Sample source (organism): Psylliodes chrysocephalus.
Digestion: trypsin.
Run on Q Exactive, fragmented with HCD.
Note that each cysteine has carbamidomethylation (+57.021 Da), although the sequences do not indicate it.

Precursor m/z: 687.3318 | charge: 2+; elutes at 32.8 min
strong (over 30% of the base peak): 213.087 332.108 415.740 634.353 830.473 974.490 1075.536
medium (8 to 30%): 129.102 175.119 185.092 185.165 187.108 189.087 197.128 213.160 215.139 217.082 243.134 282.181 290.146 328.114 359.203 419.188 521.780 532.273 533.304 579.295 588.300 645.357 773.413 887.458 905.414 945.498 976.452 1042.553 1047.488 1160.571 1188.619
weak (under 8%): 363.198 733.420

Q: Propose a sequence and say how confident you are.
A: TDDPDPVTGLTSR
Estimated probability: 99%

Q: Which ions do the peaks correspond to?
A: 175.119 [y1], 185.092 [internal DP-CO], 189.087 [a2], 197.128 [internal PV], 213.087 [internal DP], 215.139 [internal LT], 217.082 [b2], 328.114 [internal DDP], 332.108 [b3], 363.198 [y3], 415.740 [y8++], 521.780 [y10++], 533.304 [y5], 579.295 [y11++], 634.353 [y6], 733.420 [y7], 830.473 [y8], 945.498 [y9], 1042.553 [y10]
Probably mixed in: VSITSNQIIEDR/2 at m/z 687.87, with 187.108 [b2], 290.146 [y2], 419.188 [y3], 532.273 [y4], 645.357 [y5], 773.413 [y6], 887.458 [y7], 974.490 [y8], 1075.536 [y9], 1188.619 [y10]